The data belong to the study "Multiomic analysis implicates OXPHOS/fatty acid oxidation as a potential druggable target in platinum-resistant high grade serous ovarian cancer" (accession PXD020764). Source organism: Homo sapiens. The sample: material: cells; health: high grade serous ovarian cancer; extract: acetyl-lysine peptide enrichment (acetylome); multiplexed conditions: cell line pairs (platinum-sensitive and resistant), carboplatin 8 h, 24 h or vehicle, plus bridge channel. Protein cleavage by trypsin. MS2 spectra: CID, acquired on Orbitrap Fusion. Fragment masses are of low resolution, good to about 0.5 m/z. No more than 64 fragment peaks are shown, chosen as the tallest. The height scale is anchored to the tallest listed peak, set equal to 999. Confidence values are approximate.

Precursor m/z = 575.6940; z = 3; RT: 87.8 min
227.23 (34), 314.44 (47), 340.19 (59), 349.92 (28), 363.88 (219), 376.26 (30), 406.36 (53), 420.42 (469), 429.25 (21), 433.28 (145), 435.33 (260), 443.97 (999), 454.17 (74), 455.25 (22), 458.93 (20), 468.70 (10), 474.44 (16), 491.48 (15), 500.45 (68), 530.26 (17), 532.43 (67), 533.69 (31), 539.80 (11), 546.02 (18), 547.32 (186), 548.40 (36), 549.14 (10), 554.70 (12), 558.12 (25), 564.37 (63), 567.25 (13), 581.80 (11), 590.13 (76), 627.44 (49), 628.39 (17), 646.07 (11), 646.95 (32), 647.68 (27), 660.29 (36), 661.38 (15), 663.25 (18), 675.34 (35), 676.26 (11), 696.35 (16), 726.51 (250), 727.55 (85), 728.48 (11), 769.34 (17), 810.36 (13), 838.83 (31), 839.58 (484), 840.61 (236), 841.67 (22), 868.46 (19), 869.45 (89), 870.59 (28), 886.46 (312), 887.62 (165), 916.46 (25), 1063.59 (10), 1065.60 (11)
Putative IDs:
#1 [TMT6plex]-AVGK[Acetyl]VIPELNGK[TMT6plex], secure
Elemental formula: C73[13C]8H139N17[15N]2O21
Calculated mass: 1724.0602 Da
Mass error: -0.0 ppm
Intensity explained: 78%
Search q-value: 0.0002
Species: Homo sapiens
Residues whose order the peaks leave open: A1-K4, P7-E8
Explained peaks: b5^2+ at 363.88, y1 at 376.26, b6^2+ at 420.42, a3 at 429.25, y2 at 433.28, y6^2+ at 443.97, y7^2+ at 500.45, y3 at 547.32, y3 iso1 at 548.40, b9^2+ at 590.13, b4 at 627.44, b4 iso1 at 628.39, b10^2+ at 646.95, y4 at 660.29, y4 iso1 at 661.38, b11^2+ at 675.34, b5 at 726.51, b5 iso1 at 727.55, b6 at 839.58, b6 iso1 at 840.61, y6-17 at 869.45, y6-17 iso1 at 870.59, y6 at 886.46, y6 iso1 at 887.62, b8 at 1065.60